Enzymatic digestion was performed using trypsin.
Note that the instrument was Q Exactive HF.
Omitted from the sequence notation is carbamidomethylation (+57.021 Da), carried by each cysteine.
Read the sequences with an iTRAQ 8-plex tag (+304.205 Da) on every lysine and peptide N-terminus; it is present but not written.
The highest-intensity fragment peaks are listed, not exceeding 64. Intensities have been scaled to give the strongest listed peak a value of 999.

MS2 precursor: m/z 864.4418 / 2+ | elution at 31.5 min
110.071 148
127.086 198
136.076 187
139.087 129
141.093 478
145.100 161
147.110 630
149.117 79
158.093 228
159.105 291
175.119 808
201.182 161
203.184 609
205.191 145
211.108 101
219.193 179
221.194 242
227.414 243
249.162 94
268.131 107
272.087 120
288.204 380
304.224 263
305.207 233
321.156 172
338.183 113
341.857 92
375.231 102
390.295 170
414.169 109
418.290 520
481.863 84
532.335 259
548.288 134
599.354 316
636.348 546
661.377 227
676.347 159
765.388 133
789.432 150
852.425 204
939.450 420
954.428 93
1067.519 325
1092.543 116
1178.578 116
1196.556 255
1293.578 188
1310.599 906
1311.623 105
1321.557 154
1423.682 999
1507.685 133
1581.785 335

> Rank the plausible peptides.
INEQSSEANLYR
Estimated probability: 0.99

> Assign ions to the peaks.
1310.60,y11
175.12,y1
636.35,y5
418.29,b1
939.45,y8
1067.52,y9
532.34,b2
1196.56,y10
158.09,y1-17
661.38,b3
852.43,y7
1293.58,y11-17
136.08,immonium Y
321.16,y2-17
390.30,a1
789.43,b4
548.29,y4-17
765.39,y6
1092.54,b7
338.18,y2

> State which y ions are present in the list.
y1, y2, y5, y6, y7, y8, y9, y10 and y11.

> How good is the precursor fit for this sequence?
Error -5.9 ppm vs. calculated m/z 864.4469.